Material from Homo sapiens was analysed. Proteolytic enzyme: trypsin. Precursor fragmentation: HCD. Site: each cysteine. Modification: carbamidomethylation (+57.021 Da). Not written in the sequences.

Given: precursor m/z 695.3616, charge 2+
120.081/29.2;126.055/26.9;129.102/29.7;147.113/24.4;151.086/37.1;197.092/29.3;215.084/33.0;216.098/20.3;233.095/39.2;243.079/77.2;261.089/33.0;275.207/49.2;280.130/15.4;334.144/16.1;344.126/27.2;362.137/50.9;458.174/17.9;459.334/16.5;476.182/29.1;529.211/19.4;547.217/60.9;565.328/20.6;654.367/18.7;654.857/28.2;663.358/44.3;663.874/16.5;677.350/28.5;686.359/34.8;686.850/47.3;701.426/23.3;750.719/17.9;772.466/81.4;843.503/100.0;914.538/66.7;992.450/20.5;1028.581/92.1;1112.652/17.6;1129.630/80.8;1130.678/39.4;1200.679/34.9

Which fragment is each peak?
mz,ion
129.102,y(1)-H2O
147.113,y(1)
197.092,b(2)-CH4SO
216.098,TN internal
233.095,a(2)
243.079,b(2)-H2O
261.089,b(2)
275.207,y(2)
334.144,a(3)
344.126,b(3)-H2O
362.137,b(3)
458.174,b(4)-H2O
476.182,b(4)
529.211,b(5)-H2O
547.217,b(5)
663.358,prec-CH4SO^2+
686.359,prec-H2O^2+
686.850,prec-NH3^2+
701.426,y(6)
772.466,y(7)
843.503,y(8)
914.538,y(9)
1028.581,y(10)
1129.630,y(11)
1200.679,y(12)

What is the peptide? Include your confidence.
  (+42.01)-M(+15.99)ATNAAAQNAIKK 99%

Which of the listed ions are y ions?
y1, y2, y6, y7, y8, y9, y10, y11 and y12.

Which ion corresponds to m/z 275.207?
m/z 275.207 represents y(2), namely the last 2 residues (KK), charge 1+.

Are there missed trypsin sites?
The number of missed sites is 1: after K12.

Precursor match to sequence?
Calculated m/z: 695.3614; error: +0.3 ppm.